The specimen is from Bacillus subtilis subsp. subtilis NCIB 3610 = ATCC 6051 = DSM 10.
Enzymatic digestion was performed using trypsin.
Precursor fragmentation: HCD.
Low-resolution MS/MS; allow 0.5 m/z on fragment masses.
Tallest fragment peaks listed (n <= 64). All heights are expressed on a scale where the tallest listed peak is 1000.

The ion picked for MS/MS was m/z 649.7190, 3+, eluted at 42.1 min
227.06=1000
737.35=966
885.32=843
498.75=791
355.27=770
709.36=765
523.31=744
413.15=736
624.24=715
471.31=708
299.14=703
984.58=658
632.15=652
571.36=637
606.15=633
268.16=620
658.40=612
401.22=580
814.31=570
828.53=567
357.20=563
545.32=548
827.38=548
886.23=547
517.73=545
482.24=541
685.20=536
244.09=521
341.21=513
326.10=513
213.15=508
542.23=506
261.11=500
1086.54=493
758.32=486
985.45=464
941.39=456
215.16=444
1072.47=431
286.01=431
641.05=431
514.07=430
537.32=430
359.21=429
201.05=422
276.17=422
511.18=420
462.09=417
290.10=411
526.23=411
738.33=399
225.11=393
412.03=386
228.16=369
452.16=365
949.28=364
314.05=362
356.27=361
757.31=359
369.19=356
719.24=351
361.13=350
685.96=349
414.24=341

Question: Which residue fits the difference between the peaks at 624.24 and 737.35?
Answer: The residue mass of leucine or isoleucine (L/I) is 113.08, which matches the gap of 113.11.

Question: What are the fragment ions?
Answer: 401.22 y(3) +LIR; 571.36 y(5) +GI; 685.20 y(6) +N; 814.31 y(7) +E; 885.32 y(8) +A; 984.58 y(9) +V; 624.24 b(5); 737.35 b(6) +I; 482.24 b(8)^2 +PE; 632.15 b(11)^2 +VAE; 738.33 b(6)+i; 886.23 y(8)+i; 985.45 y(9)+i

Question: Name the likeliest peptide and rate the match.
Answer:
1. RLKPEIPEVAENGILIR, 99%

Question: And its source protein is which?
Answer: Uncharacterized protein YdhI (ydhI, O05501), residues 134 to 150.

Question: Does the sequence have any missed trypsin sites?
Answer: Yes; the enzyme missed 1, after R1.

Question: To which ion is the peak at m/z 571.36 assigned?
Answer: m/z 571.36 represents y(5), namely the last 5 residues (GILIR), charge 1+.